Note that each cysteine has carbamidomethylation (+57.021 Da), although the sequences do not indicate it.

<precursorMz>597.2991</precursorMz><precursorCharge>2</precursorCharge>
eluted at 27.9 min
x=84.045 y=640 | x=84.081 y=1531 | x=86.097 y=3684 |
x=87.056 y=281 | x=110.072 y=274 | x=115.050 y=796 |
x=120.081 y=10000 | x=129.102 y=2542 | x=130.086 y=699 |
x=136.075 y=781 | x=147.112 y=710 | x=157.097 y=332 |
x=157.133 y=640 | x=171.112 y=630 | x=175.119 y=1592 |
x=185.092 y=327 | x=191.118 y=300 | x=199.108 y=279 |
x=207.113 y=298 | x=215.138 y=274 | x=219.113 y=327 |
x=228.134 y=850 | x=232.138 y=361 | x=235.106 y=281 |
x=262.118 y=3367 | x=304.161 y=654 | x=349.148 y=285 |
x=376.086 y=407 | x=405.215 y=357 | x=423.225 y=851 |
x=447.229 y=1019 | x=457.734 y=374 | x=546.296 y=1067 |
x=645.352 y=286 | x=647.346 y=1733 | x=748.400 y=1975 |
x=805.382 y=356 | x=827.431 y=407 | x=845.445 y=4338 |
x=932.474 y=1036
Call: [Carbamyl]-AFSPTTVNTGR
ID confidence: 99%
Could also be: none in contention
Formula: C50H80N16O18 | Calculated mass: 1192.5837 Da | Measured neutral mass: 1192.584 Da | Order taken from the database: N8-T9
Labelled peaks:
x=84.045 y=640 <unassigned> | x=84.081 y=1531 <unassigned> | x=86.097 y=3684 <unassigned> |
x=87.056 y=281 <a1> | x=110.072 y=274 <unassigned> | x=115.050 y=796 <b1> |
x=120.081 y=10000 <immonium F> | x=129.102 y=2542 <unassigned> | x=130.086 y=699 <unassigned> |
x=136.075 y=781 <unassigned> | x=147.112 y=710 <unassigned> | x=157.097 y=332 <SP-28 internal> |
x=157.133 y=640 <unassigned> | x=171.112 y=630 <PT-28 internal> | x=175.119 y=1592 <y1> |
x=185.092 y=327 <SP internal> | x=191.118 y=300 <unassigned> | x=199.108 y=279 <PT internal> |
x=207.113 y=298 <FS-28 internal> | x=215.138 y=274 <unassigned> | x=219.113 y=327 <unassigned> |
x=228.134 y=850 <unassigned> | x=232.138 y=361 <y2> | x=235.106 y=281 <FS internal> |
x=262.118 y=3367 <b2> | x=304.161 y=654 <unassigned> | x=349.148 y=285 <b3> |
x=376.086 y=407 <unassigned> | x=405.215 y=357 <unassigned> | x=423.225 y=851 <y8(2+)> |
x=447.229 y=1019 <y4> | x=457.734 y=374 <y9-18(2+)> | x=546.296 y=1067 <y5> |
x=645.352 y=286 <unassigned> | x=647.346 y=1733 <y6> | x=748.400 y=1975 <y7> |
x=805.382 y=356 <unassigned> | x=827.431 y=407 <y8-18> | x=845.445 y=4338 <y8> |
x=932.474 y=1036 <y9>

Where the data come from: Sample: Homo sapiens. enzyme=trypsin. Tandem mass spectra were obtained by HCD.